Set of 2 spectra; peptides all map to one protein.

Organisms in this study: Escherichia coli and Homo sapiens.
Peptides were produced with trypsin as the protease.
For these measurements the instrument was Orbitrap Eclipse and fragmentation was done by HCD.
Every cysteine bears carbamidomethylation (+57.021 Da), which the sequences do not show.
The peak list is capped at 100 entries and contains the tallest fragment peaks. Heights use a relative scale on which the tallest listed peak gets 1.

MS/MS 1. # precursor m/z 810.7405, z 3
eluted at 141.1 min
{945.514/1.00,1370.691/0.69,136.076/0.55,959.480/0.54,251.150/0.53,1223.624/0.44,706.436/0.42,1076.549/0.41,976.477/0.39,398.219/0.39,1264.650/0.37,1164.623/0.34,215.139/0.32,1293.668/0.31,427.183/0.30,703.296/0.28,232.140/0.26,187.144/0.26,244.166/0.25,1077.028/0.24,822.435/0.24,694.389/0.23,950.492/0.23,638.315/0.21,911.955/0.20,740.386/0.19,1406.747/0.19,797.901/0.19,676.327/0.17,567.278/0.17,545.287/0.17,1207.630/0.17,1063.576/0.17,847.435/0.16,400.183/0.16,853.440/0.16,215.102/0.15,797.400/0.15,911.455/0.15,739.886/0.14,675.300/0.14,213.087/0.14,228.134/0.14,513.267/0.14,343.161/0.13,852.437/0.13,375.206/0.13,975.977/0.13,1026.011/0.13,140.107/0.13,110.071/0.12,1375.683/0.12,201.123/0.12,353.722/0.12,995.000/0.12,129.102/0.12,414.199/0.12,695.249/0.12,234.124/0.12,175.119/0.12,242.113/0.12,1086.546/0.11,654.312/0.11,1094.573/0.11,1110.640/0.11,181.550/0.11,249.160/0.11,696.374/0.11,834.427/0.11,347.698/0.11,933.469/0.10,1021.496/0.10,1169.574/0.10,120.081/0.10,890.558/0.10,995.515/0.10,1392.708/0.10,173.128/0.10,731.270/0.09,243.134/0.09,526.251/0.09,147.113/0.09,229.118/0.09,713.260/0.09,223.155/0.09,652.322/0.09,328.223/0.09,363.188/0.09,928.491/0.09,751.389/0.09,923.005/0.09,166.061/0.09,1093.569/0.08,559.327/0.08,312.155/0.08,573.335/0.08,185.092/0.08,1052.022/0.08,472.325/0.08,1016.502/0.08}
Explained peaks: 110.07 (imm(H)), 129.10 (y1-H2O), 147.11 (y1), 215.10 (b2), 244.17 (y2), 375.21 (y3), 513.27 (b5), 559.33 (y4), 853.44 (y14 2+), 959.48 (y16 2+), 995.00 (y17 2+), 1052.02 (y18 2+), 1207.63 (y9), 1264.65 (y10), 1375.68 (y11-NH3), 1392.71 (y11)
Peptide call: VDINAPDVDVQGPDWHLK[Propionyl]MPK (confidence 90%)

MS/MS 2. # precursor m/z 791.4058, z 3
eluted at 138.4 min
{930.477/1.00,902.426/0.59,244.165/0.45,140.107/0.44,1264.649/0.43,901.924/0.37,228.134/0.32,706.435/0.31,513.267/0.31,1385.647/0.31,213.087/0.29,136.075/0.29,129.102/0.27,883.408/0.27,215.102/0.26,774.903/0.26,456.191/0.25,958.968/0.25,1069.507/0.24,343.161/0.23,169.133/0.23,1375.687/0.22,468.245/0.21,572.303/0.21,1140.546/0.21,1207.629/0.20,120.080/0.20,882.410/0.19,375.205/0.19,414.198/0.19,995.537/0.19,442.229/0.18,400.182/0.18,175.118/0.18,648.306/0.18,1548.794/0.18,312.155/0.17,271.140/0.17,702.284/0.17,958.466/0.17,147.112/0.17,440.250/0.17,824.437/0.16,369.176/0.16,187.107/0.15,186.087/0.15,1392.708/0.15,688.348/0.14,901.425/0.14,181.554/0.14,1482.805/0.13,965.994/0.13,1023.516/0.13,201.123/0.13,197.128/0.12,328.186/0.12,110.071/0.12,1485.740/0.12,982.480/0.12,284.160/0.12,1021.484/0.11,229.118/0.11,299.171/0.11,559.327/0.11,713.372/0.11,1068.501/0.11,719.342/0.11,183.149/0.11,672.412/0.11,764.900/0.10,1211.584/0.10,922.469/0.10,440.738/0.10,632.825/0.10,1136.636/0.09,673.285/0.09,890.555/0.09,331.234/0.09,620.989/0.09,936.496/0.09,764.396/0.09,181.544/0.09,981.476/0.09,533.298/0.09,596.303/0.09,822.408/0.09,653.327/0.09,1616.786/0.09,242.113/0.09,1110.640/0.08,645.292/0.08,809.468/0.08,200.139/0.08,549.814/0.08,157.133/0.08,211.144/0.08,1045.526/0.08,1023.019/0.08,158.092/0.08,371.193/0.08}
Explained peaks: 110.07 (imm(H)), 129.10 (y1-H2O), 147.11 (y1), 187.11 (a2), 215.10 (b2), 244.17 (y2), 299.17 (int. INA), 312.16 (int. PDV), 328.19 (b3), 343.16 (int. DIN), 369.18 (int. PDVG), 371.19 (int. DVGV), 375.21 (y3), 414.20 (int. DINA), 442.23 (b4), 456.19 (int. GPDW), 468.25 (int. PDVGV), 513.27 (b5), 559.33 (y4), 596.30 (int. PDVGVQ), 632.83 (y10 2+), 672.41 (y5), 688.35 (y11-NH3 2+), 774.90 (y13 2+), 809.47 (y6), 824.44 (y14 2+), 930.48 (y16 2+), 965.99 (y17 2+), 1023.02 (y18 2+), 1023.52 (y18 2+ 13C), 1207.63 (y9), 1264.65 (y10), 1375.69 (y11-NH3), 1392.71 (y11), 1548.79 (y13)
Peptide call: VDINAPDVGVQGPDWHLK[Propionyl]MPK (confidence 90%)

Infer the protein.
Neuroblast differentiation-associated protein AHNAK (AHNAK, Q09666, Homo sapiens).